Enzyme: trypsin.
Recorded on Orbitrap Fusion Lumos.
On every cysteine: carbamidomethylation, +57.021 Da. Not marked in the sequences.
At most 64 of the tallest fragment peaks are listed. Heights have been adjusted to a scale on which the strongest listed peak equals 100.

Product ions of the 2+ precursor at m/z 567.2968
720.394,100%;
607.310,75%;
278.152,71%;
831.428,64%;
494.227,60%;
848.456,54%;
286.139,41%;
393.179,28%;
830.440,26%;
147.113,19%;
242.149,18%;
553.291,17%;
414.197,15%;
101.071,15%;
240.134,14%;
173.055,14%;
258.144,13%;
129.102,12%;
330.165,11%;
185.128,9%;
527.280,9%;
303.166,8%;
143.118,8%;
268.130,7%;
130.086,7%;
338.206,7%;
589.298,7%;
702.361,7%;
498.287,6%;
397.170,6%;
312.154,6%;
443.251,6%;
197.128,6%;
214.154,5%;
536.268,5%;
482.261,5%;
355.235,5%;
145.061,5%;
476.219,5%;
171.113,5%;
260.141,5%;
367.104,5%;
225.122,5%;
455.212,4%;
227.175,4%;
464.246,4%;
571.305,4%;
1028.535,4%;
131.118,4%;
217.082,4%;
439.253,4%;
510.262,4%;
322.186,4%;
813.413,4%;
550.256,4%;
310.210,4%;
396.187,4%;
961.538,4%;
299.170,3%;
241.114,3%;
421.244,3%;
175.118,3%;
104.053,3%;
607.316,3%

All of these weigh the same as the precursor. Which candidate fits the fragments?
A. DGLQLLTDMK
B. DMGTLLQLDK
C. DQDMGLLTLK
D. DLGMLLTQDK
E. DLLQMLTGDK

A

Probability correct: 99%
Assignments: imm Q (101.071) | imm M (104.053) | y1-H2O (129.102) | y1-NH3 (130.086) | internal GL-CO (143.118) | a2 (145.061) | y1 (147.113) | internal GL (171.113) | b2 (173.055) | internal LQ-CO (214.154) | internal TD (217.082) | internal LL (227.175) | internal LQ (242.149) | a3 (258.144) | y2-H2O (260.141) | b3-H2O (268.130) | y2 (278.152) | b3 (286.139) | internal GLQ (299.170) | internal LTD-H2O (312.154) | internal LTD (330.165) | internal LQL (355.235) | y3 (393.179) | b4-H2O (396.187) | b4-NH3 (397.170) | b4 (414.197) | internal LLTD (443.251) | y4-H2O (476.219) | y4 (494.227) | b5 (527.280) | y5-H2O (589.298) | y5 (607.310) | y6 (720.394) | y7-H2O (830.440) | y7-NH3 (831.428) | y7 (848.456) | y8 (961.538)